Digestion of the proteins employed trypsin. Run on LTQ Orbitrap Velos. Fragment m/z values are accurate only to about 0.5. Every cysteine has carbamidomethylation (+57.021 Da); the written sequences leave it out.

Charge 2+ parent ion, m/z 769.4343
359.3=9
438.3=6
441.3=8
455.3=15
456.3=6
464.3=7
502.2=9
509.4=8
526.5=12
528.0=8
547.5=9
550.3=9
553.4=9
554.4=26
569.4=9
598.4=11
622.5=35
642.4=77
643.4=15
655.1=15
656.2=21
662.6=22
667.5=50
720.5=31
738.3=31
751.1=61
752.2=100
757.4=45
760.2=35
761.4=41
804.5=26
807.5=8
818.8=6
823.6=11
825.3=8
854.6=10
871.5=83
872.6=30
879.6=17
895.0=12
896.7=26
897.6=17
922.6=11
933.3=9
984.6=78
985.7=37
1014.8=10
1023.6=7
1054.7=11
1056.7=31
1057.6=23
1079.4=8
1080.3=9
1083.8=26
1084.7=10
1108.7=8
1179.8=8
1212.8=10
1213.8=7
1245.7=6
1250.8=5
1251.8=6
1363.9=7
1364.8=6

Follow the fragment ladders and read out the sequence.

Since the precursor at m/z 769.4343 has charge 2+, its neutral mass is 1536.854 Da.

Starting from water plus a proton (19.018), the y series reads from the C-terminus:
y? 359.3: +340.3 = a gap (residues unknown)
y? 642.4: +283.1 = possibly P + W (order not shown)
y? 757.4: +115.0 = D
y? 871.5: +114.1 = N
y? 984.6: +113.1 = L/I
y? 1083.8: +99.2 = V
y? 1212.8: +129.0 = E
From the last y ion to the intact peptide (MH+): 325.1 = a gap (residues unknown)

b fragments, read from the N-terminus, starting with one proton (1.007):
b? 455.3: +454.3 = a gap (residues unknown)
b? 554.4: +99.1 = V
b? 667.5: +113.1 = L/I
b? 896.7: +229.2 = possibly D + N, or K/Q + T (order not shown)
b? 1108.7: +212.0 = possibly D + P, or L/I + V (order not shown)
b? 1179.8: +71.1 = A
b? 1250.8: +71.0 = A
b? 1363.9: +113.1 = L/I
From the last b ion to the whole peptide (MH+, less water): 156.0 = R

Sequence with mass gaps: <gap 325.1>EVLND<gap 212.0>AALR. Read L as L or I.

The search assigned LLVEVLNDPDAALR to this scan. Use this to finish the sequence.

- LLV: calculated 325.237, observed 325.1
- PD: calculated 212.080, observed 212.0
Total: 1536.851 Da calculated, 1536.854 Da from the precursor.

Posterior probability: 99%
Annotation:
- y3, 359.3
- b4-NH3, 438.3
- b4, 455.3
- b4 isotope, 456.3
- a5, 526.5
- b5, 554.4
- y6, 642.4
- y6 isotope, 643.4
- b6, 667.5
- y7, 757.4
- prec-H2O^2, 760.2
- y8-NH3, 854.6
- y8, 871.5
- y8 isotope, 872.6
- b8-NH3, 879.6
- b8, 896.7
- b8 isotope, 897.6
- y9, 984.6
- y9 isotope, 985.7
- y10, 1083.8
- y10 isotope, 1084.7
- b10, 1108.7
- b11, 1179.8
- y11, 1212.8
- y11 isotope, 1213.8
- b12, 1250.8
- b13, 1363.9
- b13 isotope, 1364.8